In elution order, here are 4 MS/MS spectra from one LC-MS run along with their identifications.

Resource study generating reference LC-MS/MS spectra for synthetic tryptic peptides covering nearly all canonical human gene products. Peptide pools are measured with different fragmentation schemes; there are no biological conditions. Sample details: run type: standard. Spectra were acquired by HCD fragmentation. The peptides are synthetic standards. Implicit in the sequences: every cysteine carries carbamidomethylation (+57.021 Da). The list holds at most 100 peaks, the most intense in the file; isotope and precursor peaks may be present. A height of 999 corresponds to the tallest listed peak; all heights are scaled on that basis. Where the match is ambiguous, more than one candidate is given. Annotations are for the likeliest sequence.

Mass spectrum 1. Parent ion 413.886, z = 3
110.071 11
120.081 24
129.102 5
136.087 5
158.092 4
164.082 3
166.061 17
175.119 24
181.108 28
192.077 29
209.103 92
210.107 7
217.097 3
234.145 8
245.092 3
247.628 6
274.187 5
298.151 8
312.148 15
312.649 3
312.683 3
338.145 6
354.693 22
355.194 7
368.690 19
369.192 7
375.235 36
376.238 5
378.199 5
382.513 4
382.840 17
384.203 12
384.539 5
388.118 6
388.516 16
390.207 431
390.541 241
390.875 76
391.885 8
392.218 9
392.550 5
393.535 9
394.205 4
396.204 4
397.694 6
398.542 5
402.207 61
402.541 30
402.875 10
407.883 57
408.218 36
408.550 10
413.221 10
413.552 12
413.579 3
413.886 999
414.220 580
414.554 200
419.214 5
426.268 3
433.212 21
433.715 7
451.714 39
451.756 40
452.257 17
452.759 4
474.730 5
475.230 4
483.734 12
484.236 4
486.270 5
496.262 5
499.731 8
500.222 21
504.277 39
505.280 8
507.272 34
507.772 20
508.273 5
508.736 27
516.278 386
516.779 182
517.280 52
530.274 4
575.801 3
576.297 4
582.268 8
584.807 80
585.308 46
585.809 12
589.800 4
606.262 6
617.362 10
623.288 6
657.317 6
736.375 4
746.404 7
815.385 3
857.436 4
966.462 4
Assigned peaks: y1 = 175.119, y2 = 274.187, y3 = 375.235, y4 = 504.277, y5 = 617.362, y6 = 746.404, y7++ = 451.756, y8++ = 516.278, y9++ = 584.807, y9+++ = 390.207, b2 = 209.103, b3 = 338.145, b4++ = 247.628, b5 = 623.288, b5++ = 312.148, b6 = 736.375, b6++ = 368.690, b7++ = 433.212, b8 = 966.462, b8++ = 483.734, y1-NH3 = 158.092, y4-H2O = 486.270, y8-H2O++ = 507.272, y9-H2O++ = 575.801, y9-NH3++ = 576.297, b5-NH3 = 606.262, b8-H2O++ = 474.730, a2 = 181.108, p-H2O+++ = 407.883, p+++ = 413.886, Imm-H = 110.071, b2 M+1 = 210.107, b5++ M+1 = 312.649, b6++ M+1 = 369.192, y3 M+1 = 376.238, y9+++ M+1 = 390.541, y9+++ M+2 = 390.875, p-H2O+++ M+1 = 408.218, p-H2O+++ M+2 = 408.550, p+++ M+1 = 414.220, p+++ M+2 = 414.554, b7++ M+1 = 433.715, y7++ M+1 = 452.257, y7++ M+2 = 452.759, b8-H2O++ M+1 = 475.230, b8++ M+1 = 484.236, y4 M+1 = 505.280, y8-H2O++ M+1 = 507.772, y8-H2O++ M+2 = 508.273, y8++ M+1 = 516.779, y8++ M+2 = 517.280, y9++ M+1 = 585.308, y9++ M+2 = 585.809
Candidate peptides:
1) AHERELETVR - almost certain, 99%
Mods: none
Share of listed intensity explained: 88%
Backbone bonds with an ion: 9 of 9
Order not shown by the fragments: none

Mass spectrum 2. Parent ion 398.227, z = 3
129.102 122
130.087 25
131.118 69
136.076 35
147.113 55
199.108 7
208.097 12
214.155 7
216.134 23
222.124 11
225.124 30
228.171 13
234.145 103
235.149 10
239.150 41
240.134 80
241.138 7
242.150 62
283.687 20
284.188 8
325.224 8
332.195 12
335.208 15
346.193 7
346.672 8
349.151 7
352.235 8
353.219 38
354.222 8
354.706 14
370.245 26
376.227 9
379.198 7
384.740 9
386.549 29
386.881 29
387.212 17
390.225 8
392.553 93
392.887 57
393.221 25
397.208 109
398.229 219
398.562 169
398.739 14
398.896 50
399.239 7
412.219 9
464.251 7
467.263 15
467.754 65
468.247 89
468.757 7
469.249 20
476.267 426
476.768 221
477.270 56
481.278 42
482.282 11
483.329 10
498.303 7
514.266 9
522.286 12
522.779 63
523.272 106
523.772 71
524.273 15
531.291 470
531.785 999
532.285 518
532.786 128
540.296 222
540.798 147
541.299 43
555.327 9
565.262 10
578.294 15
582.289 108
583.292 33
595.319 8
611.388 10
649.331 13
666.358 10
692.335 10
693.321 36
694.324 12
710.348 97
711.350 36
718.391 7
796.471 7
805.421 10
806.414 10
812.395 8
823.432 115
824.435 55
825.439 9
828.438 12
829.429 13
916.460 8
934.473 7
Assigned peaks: y1 = 147.113, y2 = 234.145, y3++ = 199.108, y4 = 468.247, y5 = 582.289, y6 = 710.348, y7 = 823.432, y7++ = 412.219, y8++ = 476.267, y9++ = 540.296, b2 = 242.150, b3 = 370.245, b4 = 483.329, b5 = 611.388, b7 = 796.471, y1-H2O = 129.102, y1-NH3 = 130.087, y2-H2O = 216.134, y3-H2O = 379.198, y5-NH3 = 565.262, y6-H2O = 692.335, y6-NH3 = 693.321, y6-H2O++ = 346.672, y7-H2O = 805.421, y8-H2O++ = 467.263, y8-NH3++ = 467.754, y9-H2O++ = 531.291, y9-NH3++ = 531.785, b2-NH3 = 225.124, b3-H2O = 352.235, b3-NH3 = 353.219, b6-NH3++ = 354.706, b7-NH3++ = 390.225, a2 = 214.155, p-NH3+++ = 392.553, p+++ = 398.229, NAY internal = 349.151, QKIQ internal = 498.303, Imm-Y = 136.076, y2 M+1 = 235.149, b3-NH3 M+1 = 354.222, p-NH3+++ M+1 = 392.887, p-NH3+++ M+2 = 393.221, p+++ M+1 = 398.562, p+++ M+2 = 398.896, y4 M+1 = 469.249, y8++ M+1 = 476.768, y8++ M+2 = 477.270, y9-NH3++ M+1 = 532.285, y9-NH3++ M+2 = 532.786, y9++ M+1 = 540.798, y9++ M+2 = 541.299, y5 M+1 = 583.292, y6-NH3 M+1 = 694.324, y6 M+1 = 711.350, y7 M+1 = 824.435, y7 M+2 = 825.439
Candidate peptides:
1) LQKIQNAYSK - almost certain, 99%
Mods: none
Share of listed intensity explained: 84%
Backbone bonds with an ion: 9 of 9
Order not shown by the fragments: none

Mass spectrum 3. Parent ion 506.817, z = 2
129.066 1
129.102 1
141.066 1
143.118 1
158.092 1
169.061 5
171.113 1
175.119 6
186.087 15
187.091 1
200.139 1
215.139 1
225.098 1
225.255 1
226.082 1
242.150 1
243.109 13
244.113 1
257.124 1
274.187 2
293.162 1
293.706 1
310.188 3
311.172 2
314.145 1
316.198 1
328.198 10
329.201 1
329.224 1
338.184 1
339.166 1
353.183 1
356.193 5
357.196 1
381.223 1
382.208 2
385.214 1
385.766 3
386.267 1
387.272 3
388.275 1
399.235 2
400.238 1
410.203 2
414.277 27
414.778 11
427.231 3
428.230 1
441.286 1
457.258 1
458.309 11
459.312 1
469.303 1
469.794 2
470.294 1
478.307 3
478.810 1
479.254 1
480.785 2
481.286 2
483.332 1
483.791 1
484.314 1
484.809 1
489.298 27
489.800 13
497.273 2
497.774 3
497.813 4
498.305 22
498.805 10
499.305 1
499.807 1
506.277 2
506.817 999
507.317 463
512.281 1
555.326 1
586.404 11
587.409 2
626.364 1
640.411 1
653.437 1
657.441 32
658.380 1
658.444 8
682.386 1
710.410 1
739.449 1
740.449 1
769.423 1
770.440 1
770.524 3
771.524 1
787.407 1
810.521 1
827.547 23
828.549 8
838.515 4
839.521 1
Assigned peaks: y1 = 175.119, y2 = 274.187, y3 = 387.272, y4 = 458.309, y5 = 586.404, y5++ = 293.706, y6 = 657.441, y6++ = 329.224, y7 = 770.524, y7++ = 385.766, y8 = 827.547, y8++ = 414.277, y9++ = 478.307, b2 = 186.087, b3 = 243.109, b4 = 356.193, b5 = 427.231, b6 = 555.326, b7 = 626.364, b8 = 739.449, b9 = 838.515, y4-NH3 = 441.286, y6-NH3 = 640.411, y8-NH3 = 810.521, y9-NH3++ = 469.794, b2-NH3 = 169.061, b3-H2O = 225.098, b3-NH3 = 226.082, b4-H2O = 338.184, b4-NH3 = 339.166, b5-NH3 = 410.203, a2 = 158.092, a4 = 328.198, a5 = 399.235, p-H2O++ = 497.813, p-NH3++ = 498.305, p++ = 506.817, GI-CO internal = 143.118, GI internal = 171.113, AK internal = 200.139, GIA internal = 242.150, b2 M+1 = 187.091, b3 M+1 = 244.113, a4 M+1 = 329.201, b4 M+1 = 357.196, y7++ M+1 = 386.267, y3 M+1 = 388.275, a5 M+1 = 400.238, y8++ M+1 = 414.778, b5 M+1 = 428.230, y4 M+1 = 459.312, y9-NH3++ M+1 = 470.294, y9++ M+1 = 478.810, p-NH3++ M+1 = 498.805, p-NH3++ M+2 = 499.305, p-NH3++ M+3 = 499.807, p++ M+1 = 507.317, y5 M+1 = 587.409, y6 M+1 = 658.444, b8 M+1 = 740.449, y7 M+1 = 771.524, y8 M+1 = 828.549, b9 M+1 = 839.521
Candidate peptides:
1) GQGIAKALVR - almost certain, 99%
Mods: none
Share of listed intensity explained: 96%
Backbone bonds with an ion: 9 of 9
Order not shown by the fragments: none

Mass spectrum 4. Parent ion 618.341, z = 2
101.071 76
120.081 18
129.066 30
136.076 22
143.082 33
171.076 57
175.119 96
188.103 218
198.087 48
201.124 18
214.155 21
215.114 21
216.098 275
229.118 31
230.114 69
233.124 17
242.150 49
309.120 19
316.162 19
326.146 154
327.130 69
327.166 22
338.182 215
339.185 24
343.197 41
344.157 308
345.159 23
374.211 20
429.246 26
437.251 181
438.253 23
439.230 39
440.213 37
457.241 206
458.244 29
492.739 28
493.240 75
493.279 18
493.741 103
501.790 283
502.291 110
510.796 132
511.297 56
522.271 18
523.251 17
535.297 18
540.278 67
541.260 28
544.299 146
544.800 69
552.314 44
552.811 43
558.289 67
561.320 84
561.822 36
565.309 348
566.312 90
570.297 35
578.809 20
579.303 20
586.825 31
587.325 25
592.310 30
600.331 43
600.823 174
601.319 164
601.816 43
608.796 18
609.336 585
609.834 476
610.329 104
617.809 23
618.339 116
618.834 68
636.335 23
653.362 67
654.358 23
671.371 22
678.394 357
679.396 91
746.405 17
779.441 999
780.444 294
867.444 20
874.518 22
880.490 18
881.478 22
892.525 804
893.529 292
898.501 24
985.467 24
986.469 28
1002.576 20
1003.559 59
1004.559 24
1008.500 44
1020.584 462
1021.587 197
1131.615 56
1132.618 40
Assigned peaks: y1 = 175.119, y2 = 338.182, y3 = 437.251, y4 = 565.309, y5 = 678.394, y6 = 779.441, y7 = 892.525, y8 = 1020.584, y8++ = 510.796, y9++ = 561.320, b2 = 216.098, b3 = 344.157, b4 = 457.241, b5 = 558.289, b6 = 671.371, b8 = 898.501, y7-H2O = 874.518, y8-H2O = 1002.576, y8-NH3 = 1003.559, y8-H2O++ = 501.790, y9-H2O++ = 552.314, b2-H2O = 198.087, b3-H2O = 326.146, b3-NH3 = 327.130, b4-H2O = 439.230, b4-NH3 = 440.213, b5-H2O = 540.278, b5-NH3 = 541.260, b6-H2O = 653.362, b8-H2O = 880.490, b8-NH3 = 881.478, a2 = 188.103, a3 = 316.162, a4 = 429.246, p-H2O++ = 609.336, p++ = 618.339, QL-CO internal = 214.155, TQ internal = 230.114, QL internal = 242.150, TQL internal = 343.197, Imm-Q = 101.071, Imm-Y = 136.076, y2 M+1 = 339.185, b3 M+1 = 345.159, y3 M+1 = 438.253, b4 M+1 = 458.244, y8-H2O++ M+1 = 502.291, y8++ M+1 = 511.297, y9-H2O++ M+1 = 552.811, y9++ M+1 = 561.822, y4 M+1 = 566.312, p-H2O++ M+1 = 609.834, y5 M+1 = 679.396, y6 M+1 = 780.444, y7 M+1 = 893.529, y8-NH3 M+1 = 1004.559, y8 M+1 = 1021.587
Candidate peptides:
1) NTQLTLQVYR - almost certain, 99%
Mods: none
Share of listed intensity explained: 82%
Backbone bonds with an ion: 9 of 9
Order not shown by the fragments: none